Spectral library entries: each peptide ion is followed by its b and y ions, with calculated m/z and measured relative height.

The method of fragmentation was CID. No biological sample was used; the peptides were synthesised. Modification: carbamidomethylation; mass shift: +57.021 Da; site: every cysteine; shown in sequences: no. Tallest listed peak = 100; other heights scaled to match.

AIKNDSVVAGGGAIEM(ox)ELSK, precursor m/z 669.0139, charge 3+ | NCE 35
```text
* (214.137,2) <b4²⁺>
* (234.145,17) <y2>
* (238.639,1) <y4²⁺>
* (271.650,2) <b5²⁺>
* (312.157,2) <y5²⁺>
* (315.166,2) <b6²⁺>
* (347.229,12) <y3>
* (364.701,1) <b7²⁺>
* (376.678,14) <y6²⁺>
* (414.235,7) <b8²⁺>
* (427.266,12) <b4>
* (433.220,17) <y7²⁺>
* (449.753,12) <b9²⁺>
* (468.739,6) <y8²⁺>
* (476.271,14) <y4>
* (478.264,5) <b10²⁺>
* (497.250,20) <y9²⁺>
* (506.775,9) <b11²⁺>
* (525.760,14) <y10²⁺>
* (535.285,13) <b12²⁺>
* (542.293,10) <b5>
* (554.271,32) <y11²⁺>
* (570.804,57) <b13²⁺>
* (589.790,22) <y12²⁺>
* (623.307,35) <y5>
* (627.346,44) <b14²⁺>
* (629.325,10) <b6>
* (639.324,23) <y13²⁺>
* (688.858,8) <y14²⁺>
* (691.867,10) <b15²⁺>
* (728.394,17) <b7>
* (732.374,9) <y15²⁺>
* (752.349,74) <y6>
* (765.385,21) <b16²⁺>
* (789.888,10) <y16²⁺>
* (827.462,19) <b8>
* (829.906,15) <b17²⁺>
* (846.909,14) <y17²⁺>
* (865.434,42) <y7>
* (886.448,100) <b18²⁺>
* (898.499,16) <b9>
* (910.957,25) <y18²⁺>
* (929.964,34) <b19²⁺>
* (936.471,12) <y8>
* (955.521,8) <b10>
* (967.499,3) <y19²⁺>
* (993.492,10) <y9>
* (1012.542,8) <b11>
* (1050.514,9) <y10>
* (1069.564,4) <b12>
* (1107.535,11) <y11>
* (1140.601,11) <b13>
* (1178.572,2) <y12>
* (1253.685,1) <b14>
```

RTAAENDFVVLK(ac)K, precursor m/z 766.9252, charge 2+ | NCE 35
```text
* (317.218,35) <y2>
* (400.230,2) <b4>
* (430.302,29) <y3>
* (453.209,2) <b8²⁺>
* (502.792,8) <y8²⁺>
* (529.371,31) <y4>
* (552.278,4) <b10²⁺>
* (608.820,1) <b11²⁺>
* (628.439,6) <y5>
* (643.316,3) <b6>
* (693.872,3) <b12²⁺>
* (758.343,100) <b7>
* (775.508,19) <y6>
* (890.535,3) <y7>
* (905.411,14) <b8>
* (1004.578,58) <y8>
* (1103.548,68) <b10>
* (1133.620,1) <y9>
* (1216.632,63) <b11>
* (1275.694,1) <y11>
* (1376.742,3) <y12>
* (1386.738,29) <b12>
```

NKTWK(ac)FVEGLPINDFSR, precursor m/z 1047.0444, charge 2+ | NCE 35
```text
* (344.193,1) <b3>
* (409.219,7) <y3>
* (524.246,2) <y4>
* (530.272,2) <b4>
* (638.289,8) <y5>
* (700.378,8) <b5>
* (751.373,2) <y6>
* (847.446,8) <b6>
* (848.426,100) <y7>
* (946.515,13) <b7>
* (961.510,10) <y8>
* (990.023,7) <y16²⁺>
* (1018.532,50) <y9>
* (1075.557,14) <b8>
* (1132.579,5) <b9>
* (1147.574,34) <y10>
* (1245.663,51) <b10>
* (1246.643,35) <y11>
* (1393.711,35) <y12>
* (1455.799,5) <b12>
* (1563.817,16) <y13>
* (1569.842,2) <b13>
* (1684.869,6) <b14>
* (1749.896,12) <y14>
* (1831.938,1) <b15>
* (1850.944,11) <y15>
* (1918.970,2) <b16>
```

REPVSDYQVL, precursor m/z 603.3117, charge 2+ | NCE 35
```text
* (231.170,19) <y2>
* (286.151,6) <b2>
* (342.669,2) <b6²⁺>
* (359.229,5) <y3>
* (424.201,13) <b7²⁺>
* (482.272,23) <b4>
* (488.230,84) <b8²⁺>
* (522.292,4) <y4>
* (537.764,100) <b9²⁺>
* (569.304,4) <b5>
* (637.319,1) <y5>
* (684.331,13) <b6>
* (724.351,8) <y6>
* (847.394,11) <b7>
* (920.472,5) <y8>
* (975.453,80) <b8>
* (1074.521,9) <b9>
```